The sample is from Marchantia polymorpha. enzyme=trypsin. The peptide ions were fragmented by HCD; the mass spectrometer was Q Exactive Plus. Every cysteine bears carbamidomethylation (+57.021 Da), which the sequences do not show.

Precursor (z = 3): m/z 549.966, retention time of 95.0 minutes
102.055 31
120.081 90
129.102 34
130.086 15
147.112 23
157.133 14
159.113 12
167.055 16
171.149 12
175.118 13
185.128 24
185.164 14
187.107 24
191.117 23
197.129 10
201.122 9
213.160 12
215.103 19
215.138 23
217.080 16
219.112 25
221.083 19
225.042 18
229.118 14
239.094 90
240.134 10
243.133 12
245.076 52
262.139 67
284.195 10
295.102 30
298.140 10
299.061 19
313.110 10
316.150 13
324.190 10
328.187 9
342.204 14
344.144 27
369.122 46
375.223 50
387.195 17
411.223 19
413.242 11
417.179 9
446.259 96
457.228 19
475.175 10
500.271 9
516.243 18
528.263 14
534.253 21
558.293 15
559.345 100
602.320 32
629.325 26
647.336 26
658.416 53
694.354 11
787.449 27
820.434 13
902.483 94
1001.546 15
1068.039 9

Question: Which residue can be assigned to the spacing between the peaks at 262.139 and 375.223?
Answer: Spacing 113.084 -> leucine or isoleucine (L/I), residue mass 113.084.

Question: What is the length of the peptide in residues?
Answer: A total of 15 residues.

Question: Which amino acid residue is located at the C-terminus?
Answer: Lysine, written K.

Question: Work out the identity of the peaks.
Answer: 147.112 is y1; 262.139 is y2; 375.223 is y3; 446.259 is y4; 559.345 is y5; 658.416 is y6; 787.449 is y7; 902.483 is y8; 1001.546 is y9; 219.112 is b2; 534.253 is b5; 647.336 is b6; 129.102 is y1-H2O; 130.086 is y1-NH3; 387.195 is b4-H2O; 516.243 is b5-H2O; 629.325 is b6-H2O; 191.117 is a2; 157.133 is IA-CO internal; 159.113 is SV-CO internal; 185.128 is IA internal; 185.164 is LV-CO internal; 187.107 is SV internal; 201.122 is VE-CO internal; 213.160 is LV internal; 215.103 is VD internal; 215.138 is EL-CO internal; 217.080 is DE-CO internal; 229.118 is VE internal; 243.133 is EL internal; 245.076 is DE internal; 284.195 is VIA internal; 298.140 is SVE-H2O internal; 316.150 is SVE internal; 324.190 is VEL-H2O internal; 328.187 is LVD internal; 342.204 is VEL internal; 344.144 is VDE internal; 457.228 is ELVD internal; 102.055 is Imm-E; 120.081 is Imm-F

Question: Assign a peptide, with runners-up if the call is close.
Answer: FASVELVDEVIALDK
Match confidence: 0.99
Lower-ranked matches: none in contention

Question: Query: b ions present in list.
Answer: b2, b5 and b6.

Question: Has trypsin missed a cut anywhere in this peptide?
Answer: None were missed.

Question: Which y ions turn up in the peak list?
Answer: y1, y2, y3, y4, y5, y6, y7, y8 and y9.

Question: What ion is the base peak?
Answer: m/z 559.345 represents y5, namely the last 5 residues (IALDK), charge 1+.